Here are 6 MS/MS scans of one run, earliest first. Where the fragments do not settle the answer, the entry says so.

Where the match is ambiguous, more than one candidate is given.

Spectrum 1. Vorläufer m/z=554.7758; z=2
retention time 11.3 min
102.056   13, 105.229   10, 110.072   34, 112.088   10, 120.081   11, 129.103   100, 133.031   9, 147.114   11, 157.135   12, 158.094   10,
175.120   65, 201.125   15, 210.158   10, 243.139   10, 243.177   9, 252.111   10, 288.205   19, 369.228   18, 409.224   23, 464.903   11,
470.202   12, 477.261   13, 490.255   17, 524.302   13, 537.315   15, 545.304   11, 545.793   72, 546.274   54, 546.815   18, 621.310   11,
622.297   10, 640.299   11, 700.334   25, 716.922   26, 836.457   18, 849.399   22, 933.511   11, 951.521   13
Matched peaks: no ion series assigned
Interpretation: none found

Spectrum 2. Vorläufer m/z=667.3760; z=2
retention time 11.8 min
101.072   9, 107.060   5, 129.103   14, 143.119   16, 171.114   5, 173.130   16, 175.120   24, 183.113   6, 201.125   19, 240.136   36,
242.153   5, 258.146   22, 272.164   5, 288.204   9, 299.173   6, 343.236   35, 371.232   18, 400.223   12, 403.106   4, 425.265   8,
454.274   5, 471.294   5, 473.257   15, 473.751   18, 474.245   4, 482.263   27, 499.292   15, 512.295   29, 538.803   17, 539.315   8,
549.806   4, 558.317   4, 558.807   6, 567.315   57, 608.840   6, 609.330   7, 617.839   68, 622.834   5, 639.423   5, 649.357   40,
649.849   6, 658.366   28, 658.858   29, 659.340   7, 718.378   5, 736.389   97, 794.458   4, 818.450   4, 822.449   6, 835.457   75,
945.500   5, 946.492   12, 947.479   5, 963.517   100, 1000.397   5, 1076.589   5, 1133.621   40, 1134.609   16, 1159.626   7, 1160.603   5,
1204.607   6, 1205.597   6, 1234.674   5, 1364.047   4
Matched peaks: no ion series assigned
Interpretation: no peptide assigned

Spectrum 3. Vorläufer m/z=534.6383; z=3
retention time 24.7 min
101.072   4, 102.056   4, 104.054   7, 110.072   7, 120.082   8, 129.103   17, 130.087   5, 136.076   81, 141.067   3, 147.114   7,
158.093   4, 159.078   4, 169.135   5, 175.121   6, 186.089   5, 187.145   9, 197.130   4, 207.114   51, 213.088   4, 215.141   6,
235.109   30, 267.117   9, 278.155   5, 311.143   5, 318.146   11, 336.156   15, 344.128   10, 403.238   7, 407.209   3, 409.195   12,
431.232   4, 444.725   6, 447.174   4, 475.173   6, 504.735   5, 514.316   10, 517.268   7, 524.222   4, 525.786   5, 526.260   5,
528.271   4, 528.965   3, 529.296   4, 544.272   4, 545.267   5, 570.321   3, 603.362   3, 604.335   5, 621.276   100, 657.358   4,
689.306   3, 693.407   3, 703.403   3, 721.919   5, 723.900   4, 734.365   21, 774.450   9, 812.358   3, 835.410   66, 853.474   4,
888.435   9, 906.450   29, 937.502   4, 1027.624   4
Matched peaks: {"immonium Q": 101.072, "immonium F": 120.082, "y(1)-H2O": 129.103, "y(1)-NH3": 130.087, "y(1)": 147.114, "prec-NH3+++": 528.965, "b(10)++": 529.296, "b(6)": 703.403, "b(8)-H2O": 853.474}
Interpretation: KLAGWFPAVSRQGGK - doubtful, 25%
Likely also present: YATLPDMMK/2 at m/z 535.26, with b(2) 235.109, y(2) 278.155, b(3) 336.156, y(3) 409.195, y(4) 524.222, y(5) 621.276, y(7) 835.410

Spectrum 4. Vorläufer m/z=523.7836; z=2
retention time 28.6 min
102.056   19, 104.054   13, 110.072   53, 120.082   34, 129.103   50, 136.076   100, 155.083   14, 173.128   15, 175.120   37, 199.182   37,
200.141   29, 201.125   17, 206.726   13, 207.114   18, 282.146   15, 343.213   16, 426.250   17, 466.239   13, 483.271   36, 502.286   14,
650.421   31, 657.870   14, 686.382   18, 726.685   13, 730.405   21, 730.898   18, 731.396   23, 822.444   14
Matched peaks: no ion series assigned
Interpretation: none found

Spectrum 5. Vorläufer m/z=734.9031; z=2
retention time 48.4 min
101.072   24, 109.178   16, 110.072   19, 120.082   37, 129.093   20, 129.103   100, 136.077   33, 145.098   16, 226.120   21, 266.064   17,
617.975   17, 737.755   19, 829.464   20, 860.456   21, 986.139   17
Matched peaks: no ion series assigned
Interpretation: unidentified

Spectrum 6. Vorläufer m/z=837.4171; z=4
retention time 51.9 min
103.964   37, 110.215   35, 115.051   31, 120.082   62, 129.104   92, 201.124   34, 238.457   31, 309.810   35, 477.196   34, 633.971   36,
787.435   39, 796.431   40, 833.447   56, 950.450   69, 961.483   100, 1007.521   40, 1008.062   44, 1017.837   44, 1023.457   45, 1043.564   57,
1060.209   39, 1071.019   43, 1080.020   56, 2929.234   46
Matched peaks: no ion series assigned
Interpretation: unknown

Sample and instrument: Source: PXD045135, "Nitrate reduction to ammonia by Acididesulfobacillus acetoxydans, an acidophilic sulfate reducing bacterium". The specimen is from Acididesulfobacillus acetoxydans. Sample conditions: strain: DSM 29876; material: cells; medium: anoxic basal medium with glycerol and yeast extract; time: mid-exponential phase; treatment: sulfate as electron acceptor (20 mM sulfate). The protease here was trypsin. Acquisition: HCD on Orbitrap Exploris 480.